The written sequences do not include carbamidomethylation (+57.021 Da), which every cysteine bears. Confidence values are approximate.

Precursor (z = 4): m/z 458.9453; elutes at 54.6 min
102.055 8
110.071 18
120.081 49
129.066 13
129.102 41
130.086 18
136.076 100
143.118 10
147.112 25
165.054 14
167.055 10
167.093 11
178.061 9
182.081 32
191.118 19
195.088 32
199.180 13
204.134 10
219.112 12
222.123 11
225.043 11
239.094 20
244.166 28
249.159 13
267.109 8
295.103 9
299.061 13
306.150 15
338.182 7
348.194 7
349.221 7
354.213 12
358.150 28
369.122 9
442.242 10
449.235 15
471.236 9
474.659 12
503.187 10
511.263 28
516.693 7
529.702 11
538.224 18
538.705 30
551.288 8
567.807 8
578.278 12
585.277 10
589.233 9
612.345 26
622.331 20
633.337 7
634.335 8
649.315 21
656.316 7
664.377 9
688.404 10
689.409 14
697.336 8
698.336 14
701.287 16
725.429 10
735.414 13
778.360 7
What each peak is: 102.055: immonium E | 110.071: immonium H | 129.102: y1-H2O | 130.086: y1-NH3 | 136.076: immonium Y | 147.112: y1 | 167.093: a2 | 195.088: b2 | 358.150: b3 | 471.236: b4 | 503.187: y8++ | 529.702: y9-H2O++ | 538.705: y9++ | 585.277: b5 | 589.233: y10++ | 656.316: b6
Shortlist:
  GHYLNATAGTCEEMLK with a calcium ion in place of two protons (+37.947 Da); the site is not settled, probability 0.90
Source protein: Ribulose bisphosphate carboxylase large chain (rbcL, P06292)
Taxon: Marchantia polymorpha
Observed mass: 1831.752 Da

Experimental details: Organism of origin: Marchantia polymorpha. Experimental condition: run type: fraction series; material: thallus with rhizoids; pooled conditions: Tak-1, Tak-2, Mpfer-1, Mpmri-1; extract: strong cation exchange fractionation; fraction: SCX fraction 8. Proteins were proteolysed with trypsin. How were the spectra acquired? On Q Exactive Plus, using HCD.